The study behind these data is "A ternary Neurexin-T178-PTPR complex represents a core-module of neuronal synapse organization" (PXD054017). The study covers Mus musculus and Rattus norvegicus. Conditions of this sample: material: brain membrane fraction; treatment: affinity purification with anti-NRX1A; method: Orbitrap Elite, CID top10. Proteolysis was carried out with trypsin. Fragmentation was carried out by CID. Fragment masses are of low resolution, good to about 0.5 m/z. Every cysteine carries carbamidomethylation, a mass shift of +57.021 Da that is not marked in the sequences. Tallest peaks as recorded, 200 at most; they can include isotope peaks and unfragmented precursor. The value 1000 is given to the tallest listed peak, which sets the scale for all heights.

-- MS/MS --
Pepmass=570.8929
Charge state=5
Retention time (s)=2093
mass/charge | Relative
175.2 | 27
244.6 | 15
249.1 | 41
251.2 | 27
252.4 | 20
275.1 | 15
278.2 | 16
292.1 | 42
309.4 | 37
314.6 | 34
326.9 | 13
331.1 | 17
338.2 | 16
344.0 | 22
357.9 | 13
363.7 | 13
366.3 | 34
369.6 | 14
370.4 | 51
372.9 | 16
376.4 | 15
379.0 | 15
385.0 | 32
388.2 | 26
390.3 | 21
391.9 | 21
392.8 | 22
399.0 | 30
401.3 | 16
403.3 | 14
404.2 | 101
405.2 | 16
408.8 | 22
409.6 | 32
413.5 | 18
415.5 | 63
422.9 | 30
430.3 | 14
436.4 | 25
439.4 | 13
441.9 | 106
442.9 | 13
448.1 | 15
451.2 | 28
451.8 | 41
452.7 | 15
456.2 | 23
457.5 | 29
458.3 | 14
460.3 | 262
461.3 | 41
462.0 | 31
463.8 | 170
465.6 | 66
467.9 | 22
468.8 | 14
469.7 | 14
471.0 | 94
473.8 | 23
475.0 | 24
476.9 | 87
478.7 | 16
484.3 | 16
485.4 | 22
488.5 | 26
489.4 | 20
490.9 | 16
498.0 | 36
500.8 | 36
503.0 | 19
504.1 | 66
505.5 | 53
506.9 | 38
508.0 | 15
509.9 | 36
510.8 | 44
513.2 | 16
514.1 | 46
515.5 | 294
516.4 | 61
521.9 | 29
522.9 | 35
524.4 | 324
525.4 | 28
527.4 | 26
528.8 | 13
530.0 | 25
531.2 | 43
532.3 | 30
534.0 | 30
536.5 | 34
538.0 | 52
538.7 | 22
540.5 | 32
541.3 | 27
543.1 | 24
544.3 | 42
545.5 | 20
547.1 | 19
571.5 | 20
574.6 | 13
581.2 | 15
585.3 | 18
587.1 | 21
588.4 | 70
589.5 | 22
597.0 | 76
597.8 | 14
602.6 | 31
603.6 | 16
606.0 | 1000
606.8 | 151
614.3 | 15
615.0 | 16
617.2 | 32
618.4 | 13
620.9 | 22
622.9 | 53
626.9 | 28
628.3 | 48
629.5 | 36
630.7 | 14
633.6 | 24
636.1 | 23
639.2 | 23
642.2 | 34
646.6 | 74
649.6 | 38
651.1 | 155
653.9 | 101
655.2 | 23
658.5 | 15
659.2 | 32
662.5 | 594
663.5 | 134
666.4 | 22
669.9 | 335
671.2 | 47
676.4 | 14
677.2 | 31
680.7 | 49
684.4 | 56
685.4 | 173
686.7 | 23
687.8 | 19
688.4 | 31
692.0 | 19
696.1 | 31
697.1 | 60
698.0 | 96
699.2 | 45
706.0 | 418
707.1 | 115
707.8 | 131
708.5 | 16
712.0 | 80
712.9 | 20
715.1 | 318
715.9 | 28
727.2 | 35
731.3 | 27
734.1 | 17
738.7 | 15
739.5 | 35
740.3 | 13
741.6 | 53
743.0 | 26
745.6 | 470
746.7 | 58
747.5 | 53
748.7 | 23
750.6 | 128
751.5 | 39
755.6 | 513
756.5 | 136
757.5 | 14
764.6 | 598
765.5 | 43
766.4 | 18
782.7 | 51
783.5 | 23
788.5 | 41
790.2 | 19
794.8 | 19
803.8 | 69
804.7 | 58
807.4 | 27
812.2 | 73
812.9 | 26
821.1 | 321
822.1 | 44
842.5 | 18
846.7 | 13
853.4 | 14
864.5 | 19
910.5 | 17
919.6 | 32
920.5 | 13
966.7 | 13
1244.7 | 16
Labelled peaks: 175.2: y1+ +R; 390.3: y3+ +SK; 527.4: y4+ +H; 628.3: y5+ +T; 919.6: y7+ +YQ; 460.3: y7++; 524.4: y8++ +Q; 606.0: y9++ +Y; 712.0: y11++ +VL; 755.6: y12++ +S; 669.9: y16+++; 745.6: y18+++ +NL; 251.2: b2+ +LH; 388.2: b3+ +H; 731.3: b6+ +TQN; 715.1: b12++; 476.9: b12+++; 764.6: b13++ +V; 821.1: b14++ +L; 706.0: b12-H2O++; 662.5: y10++ or b11-H2O++; 920.5: y7+ iso1
Call: LHHTQNLERDPSVLYQYQTHSKR
Match confidence: very high, 99%
Also possible: none
Modified residues: none
Backbone bonds with an ion: 15 of 22
Source protein: Rho GTPase-activating protein 32 (Arhgap32, Q811P8)
Position in protein: 1993-2015
Species: Mus musculus
Precursor neutral mass: 2849.428 Da
Residues whose order the peaks leave open: L1-H2, T4-Q5, E8-P11, Y17-Q18, S21-K22